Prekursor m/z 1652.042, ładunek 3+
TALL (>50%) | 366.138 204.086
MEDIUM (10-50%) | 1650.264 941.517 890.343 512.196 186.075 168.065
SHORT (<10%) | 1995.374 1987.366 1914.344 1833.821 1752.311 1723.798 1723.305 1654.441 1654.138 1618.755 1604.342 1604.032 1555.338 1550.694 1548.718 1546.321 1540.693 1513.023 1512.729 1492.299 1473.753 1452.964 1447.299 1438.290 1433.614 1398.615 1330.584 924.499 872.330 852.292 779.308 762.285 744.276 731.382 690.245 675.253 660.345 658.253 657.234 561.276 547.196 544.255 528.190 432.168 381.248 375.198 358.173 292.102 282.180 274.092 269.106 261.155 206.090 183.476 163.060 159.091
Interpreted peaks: 261.155 y3, 375.198 y4, 561.276 y5, 660.345 y6, 731.382 y7, 941.517 y9, 1473.753 y14, 269.106 b2, 432.168 b3, 547.196 b4, 675.253 b5, 762.285 b6, 890.343 b7, 358.173 y4-NH3, 544.255 y5-NH3, 924.499 y9-NH3, 744.276 b6-H2O, 872.330 b7-H2O, 168.065 HexNAc-2H2O oxonium, 186.075 HexNAc-H2O oxonium, 204.086 HexNAc oxonium, 274.092 NeuAc-H2O oxonium, 292.102 NeuAc oxonium, 366.138 HexHexNAc oxonium, 512.196 HexHexNAcFuc oxonium, 528.190 Hex2HexNAc oxonium, 657.234 HexHexNAcNeuAc oxonium, 1548.718 Y0²⁺, 1650.264 Y1²⁺, 282.180 int PIA, 381.248 int VPIA, 159.091 Imm-W
Proposed sequence: MHYDQSQPPYYN[+1856.6556]VTAM[+15.9949]NVPIAVWNGGK picked at isotope +1 - 0.90
Modifications: an N-glycan of composition HexNAc3Hex5Fuc1NeuAc1 on N12 and oxidation on M16 | Elemental formula: C210H318N40O93S2 | Calculated mass: 4952.0825 Da | Explained intensity: 83% | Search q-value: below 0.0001

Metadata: Cleaved with trypsin. MS/MS fragmentation: HCD.